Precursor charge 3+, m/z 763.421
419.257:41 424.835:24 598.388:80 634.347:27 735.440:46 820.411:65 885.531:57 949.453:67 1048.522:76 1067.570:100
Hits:
- (+304.21)-NSQGEEVAQRSTVFK(+304.21) - 99%
Molecular formula: C86[13C]14H164N24[15N]4O32; Matched intensity: 71%; Cleavages seen: 7 of 14; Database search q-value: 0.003; Source protein: Lamin-B1 (LMNB1, P20700); Taxon: Homo sapiens; Precursor neutral mass: 2287.241 Da; Stretches of unproven order: S2-Q3, G4-E5, A8-R10, S11-V13, F14-K15
Labelled peaks: y2 598.388 | b7 1048.522 | b6 949.453 | b5 820.411 | y5 885.531 | b1 419.257 | b3 634.347

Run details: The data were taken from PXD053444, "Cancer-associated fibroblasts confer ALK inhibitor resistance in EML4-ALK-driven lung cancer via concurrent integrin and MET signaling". The biological source of the sample is Homo sapiens. Sample details: run type: fraction series; extract: whole proteome (no phospho-enrichment); tmt channels: vehicle (DMSO) or ALK inhibitor (AL1), monoculture or coculture with fibroblasts, 4 replicates each; fraction: 14. Proteolytic enzyme: trypsin. The measurements were made on Q Exactive.